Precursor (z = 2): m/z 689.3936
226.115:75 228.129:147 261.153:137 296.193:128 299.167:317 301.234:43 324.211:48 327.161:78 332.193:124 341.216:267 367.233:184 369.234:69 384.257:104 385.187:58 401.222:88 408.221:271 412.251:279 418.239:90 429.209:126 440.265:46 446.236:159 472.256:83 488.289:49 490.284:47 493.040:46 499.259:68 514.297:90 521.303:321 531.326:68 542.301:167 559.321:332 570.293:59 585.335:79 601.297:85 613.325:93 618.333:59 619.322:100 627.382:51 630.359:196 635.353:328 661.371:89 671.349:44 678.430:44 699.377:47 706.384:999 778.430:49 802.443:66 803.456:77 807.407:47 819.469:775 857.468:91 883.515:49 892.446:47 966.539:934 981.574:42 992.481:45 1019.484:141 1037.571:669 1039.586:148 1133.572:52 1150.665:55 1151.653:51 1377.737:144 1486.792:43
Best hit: LNLAFIANLFNK, confident, 99%
Modified residues: none
Error: -6.5 ppm
Intensity explained: 67%
Protein match: Plastin-2 (Lcp1, Q61233)
Observed mass: 1376.773 Da
Marked peaks: 228.129: b2; 261.153: y2; 299.167: int. NLA; 332.193: int. LAF; 341.216: b3; 384.257: a4; 408.221: y3; 412.251: b4; 446.236: int. NLAF; 521.303: y4; 531.326: a5; 542.301: b5-17; 559.321: b5; 618.333: y5-17; 635.353: y5; 706.384: y6; 802.443: y7-17; 819.469: y7; 857.468: b8; 966.539: y8; 1037.571: y9; 1150.665: y10

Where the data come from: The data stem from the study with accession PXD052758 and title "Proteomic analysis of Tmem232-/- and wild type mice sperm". The sample was sourced from Mus musculus. Conditions of this sample: material: sperm from caudal epididymis; time: 8 weeks old; multiplexed genotypes: Tmem232 knockout and wild type. Digestion of the proteins employed trypsin. The instrument in this experiment was timsTOF Pro. Processing: isotope clusters collapsed and converted to charge 1; other peaks left as measured.